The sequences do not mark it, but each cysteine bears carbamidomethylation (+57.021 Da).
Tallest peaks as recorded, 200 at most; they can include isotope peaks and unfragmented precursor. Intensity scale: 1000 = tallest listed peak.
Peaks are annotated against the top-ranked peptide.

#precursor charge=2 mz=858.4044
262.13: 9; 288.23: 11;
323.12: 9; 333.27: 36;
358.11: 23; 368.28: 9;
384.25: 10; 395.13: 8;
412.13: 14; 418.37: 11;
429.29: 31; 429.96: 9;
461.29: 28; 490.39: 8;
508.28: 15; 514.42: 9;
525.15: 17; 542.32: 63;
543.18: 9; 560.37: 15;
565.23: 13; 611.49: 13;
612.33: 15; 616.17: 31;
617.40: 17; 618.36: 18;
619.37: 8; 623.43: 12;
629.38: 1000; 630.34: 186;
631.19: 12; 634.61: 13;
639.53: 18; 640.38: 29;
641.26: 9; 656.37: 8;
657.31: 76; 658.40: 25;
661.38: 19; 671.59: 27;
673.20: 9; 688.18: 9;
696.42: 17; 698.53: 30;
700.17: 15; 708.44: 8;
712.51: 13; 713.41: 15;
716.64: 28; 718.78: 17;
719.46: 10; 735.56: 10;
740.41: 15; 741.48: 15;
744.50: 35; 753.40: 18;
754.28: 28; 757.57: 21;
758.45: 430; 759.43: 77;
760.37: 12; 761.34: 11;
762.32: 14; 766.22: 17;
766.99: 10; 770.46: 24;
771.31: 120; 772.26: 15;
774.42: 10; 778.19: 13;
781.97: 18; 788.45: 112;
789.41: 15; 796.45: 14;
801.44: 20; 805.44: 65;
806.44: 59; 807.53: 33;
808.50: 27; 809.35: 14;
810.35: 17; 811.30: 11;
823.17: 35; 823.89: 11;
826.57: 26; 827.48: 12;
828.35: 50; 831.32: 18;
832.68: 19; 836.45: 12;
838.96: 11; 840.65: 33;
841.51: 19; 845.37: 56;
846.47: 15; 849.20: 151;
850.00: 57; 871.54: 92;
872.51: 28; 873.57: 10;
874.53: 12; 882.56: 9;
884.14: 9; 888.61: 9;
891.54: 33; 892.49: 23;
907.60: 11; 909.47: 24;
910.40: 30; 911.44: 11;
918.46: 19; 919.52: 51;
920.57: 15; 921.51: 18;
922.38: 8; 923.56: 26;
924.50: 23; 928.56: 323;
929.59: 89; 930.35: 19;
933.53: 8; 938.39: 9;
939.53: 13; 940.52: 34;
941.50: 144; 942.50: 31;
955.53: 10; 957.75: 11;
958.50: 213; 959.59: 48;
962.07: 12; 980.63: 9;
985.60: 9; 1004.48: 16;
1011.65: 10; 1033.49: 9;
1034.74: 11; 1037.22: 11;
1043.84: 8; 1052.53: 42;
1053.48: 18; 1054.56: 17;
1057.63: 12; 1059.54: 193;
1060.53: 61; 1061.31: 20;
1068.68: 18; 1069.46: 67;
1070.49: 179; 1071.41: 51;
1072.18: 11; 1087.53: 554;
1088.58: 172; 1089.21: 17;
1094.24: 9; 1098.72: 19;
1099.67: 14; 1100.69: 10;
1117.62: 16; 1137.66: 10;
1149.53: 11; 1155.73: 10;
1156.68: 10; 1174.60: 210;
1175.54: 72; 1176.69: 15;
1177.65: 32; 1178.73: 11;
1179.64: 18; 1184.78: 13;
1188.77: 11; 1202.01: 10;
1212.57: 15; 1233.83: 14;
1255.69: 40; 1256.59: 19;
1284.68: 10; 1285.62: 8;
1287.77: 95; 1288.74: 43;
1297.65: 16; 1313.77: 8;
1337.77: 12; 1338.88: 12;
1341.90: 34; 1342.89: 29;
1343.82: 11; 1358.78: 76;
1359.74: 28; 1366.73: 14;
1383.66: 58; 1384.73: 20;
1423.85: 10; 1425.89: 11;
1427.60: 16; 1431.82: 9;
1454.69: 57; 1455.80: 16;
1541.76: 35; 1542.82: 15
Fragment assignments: 333.27 = y3+, 461.29 = y4+, 629.38 = y6+, 758.45 = y7+, 871.54 = y8+, 928.56 = y9+, 1059.54 = y10+, 1174.60 = y11+, 1287.77 = y12+, 1358.78 = y13+, 744.50 = y14++, 358.11 = b3+, 429.29 = b4+, 542.32 = b5+, 657.31 = b6+, 788.45 = b7+, 845.37 = b8+, 958.50 = b9+, 1087.53 = b10+, 1255.69 = b12+, 1383.66 = b13+, 1454.69 = b14+, 1541.76 = b15+, 640.38 = b6-NH3+, 770.46 = b7-H2O+, 771.31 = b7-NH3+, 828.35 = b8-NH3+, 940.52 = b9-H2O+, 941.50 = b9-NH3+, 1069.46 = b10-H2O+, 1070.49 = b10-NH3+, 849.20 = prec-H2O++, 543.18 = b5+ 13C, 630.34 = y6+ 13C, 641.26 = b6-NH3+ 13C, 658.40 = b6+ 13C, 759.43 = y7+ 13C, 772.26 = b7-NH3+ 13C, 789.41 = b7+ 13C, 846.47 = b8+ 13C, 872.51 = y8+ 13C, 929.59 = y9+ 13C, 942.50 = b9-NH3+ 13C, 959.59 = b9+ 13C, 1060.53 = y10+ 13C, 1071.41 = b10-NH3+ 13C, 1088.58 = b10+ 13C, 1175.54 = y11+ 13C, 1256.59 = b12+ 13C, 1288.74 = y12+ 13C, 1359.74 = y13+ 13C, 1384.73 = b13+ 13C, 1455.80 = b14+ 13C, 1542.82 = b15+ 13C
Best hit: NNEALDMGLEPAQASR
Probability correct: 99%
Modified residues: none; Theoretical neutral mass: 1714.7944 Da; Precursor mass error: -0.1 ppm; Share of listed intensity explained: 70%; Bonds covered: 13 of 15; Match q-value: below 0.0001; Order not shown by the fragments: P11-A12

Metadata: Taxon: Eubacterium limosum. Anaerobic cultures harvested at OD600 0.45; cryogrinding, RIPA and urea/thiourea lysis, TCA precipitation, trypsin digestion; 2D LC (high-pH C18, 8 fractions, then low-pH C18) on Orbitrap Fusion with CID/ETD ion-trap MS2. Sample details: strain: ATCC 8486; material: cells; medium: defined medium with 50 mM proline betaine; treatment: growth substrate proline betaine. Proteins were subjected to digestion with trypsin. Spectrometer: Orbitrap Fusion. Fragment m/z values are accurate only to about 0.5.